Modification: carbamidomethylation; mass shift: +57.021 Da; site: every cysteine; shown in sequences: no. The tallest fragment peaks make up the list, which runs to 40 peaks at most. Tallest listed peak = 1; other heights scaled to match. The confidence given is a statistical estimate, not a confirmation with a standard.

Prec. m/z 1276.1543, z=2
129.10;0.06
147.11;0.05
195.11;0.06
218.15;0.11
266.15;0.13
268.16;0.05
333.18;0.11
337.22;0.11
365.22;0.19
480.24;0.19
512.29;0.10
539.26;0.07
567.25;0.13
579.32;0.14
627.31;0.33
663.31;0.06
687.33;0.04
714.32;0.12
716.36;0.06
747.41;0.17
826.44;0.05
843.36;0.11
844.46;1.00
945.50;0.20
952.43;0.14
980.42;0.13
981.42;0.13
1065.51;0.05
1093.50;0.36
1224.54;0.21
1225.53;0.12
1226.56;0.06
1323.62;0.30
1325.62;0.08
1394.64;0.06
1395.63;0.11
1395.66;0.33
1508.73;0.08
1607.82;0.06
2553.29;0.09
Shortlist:
1) GDLSGHFEHLMVALVTPPAVFDAK (99%)
Elemental formula: C117H179N29O33S | Monoisotopic mass: 2550.2941 Da | Precursor mass error: -0.0 ppm | Matched intensity: 80% | Observed mass: 2550.294 Da | Order not fixed by the main ion series: G1-H6, L14-V15, P18-A19
Peak annotations: 844.46 (y8), 1093.50 (b10), 627.31 (internal PPAVFD), 1323.62 (b12), 1224.54 (b11), 945.50 (y9), 365.22 (internal PPAV), 480.24 (y4), 747.41 (y7), 952.43 (a9), 579.32 (y5), 981.42 (b9 13C), 980.42 (b9), 567.25 (b6), 266.15 (internal PPA), 714.32 (b7), 333.18 (y3), 843.36 (b8), 218.15 (y2), 512.29 (internal PPAVF), 539.26 (a6), 1394.64 (b13), 129.10 (y1-H2O), 195.11 (internal PP), 147.11 (y1), 268.16 (internal PAV), 826.44 (y8-H2O), 1065.51 (a10)

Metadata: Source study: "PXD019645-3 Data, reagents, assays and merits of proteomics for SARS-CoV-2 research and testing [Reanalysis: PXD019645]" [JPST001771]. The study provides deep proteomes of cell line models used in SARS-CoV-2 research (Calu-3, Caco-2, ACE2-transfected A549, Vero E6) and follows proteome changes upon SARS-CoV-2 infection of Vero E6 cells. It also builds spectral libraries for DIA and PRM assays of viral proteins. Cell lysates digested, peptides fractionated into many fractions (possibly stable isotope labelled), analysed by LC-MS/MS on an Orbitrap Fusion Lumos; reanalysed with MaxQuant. Sample details: material: cells. The peptides result from digestion with trypsin. Spectra from Orbitrap Fusion Lumos.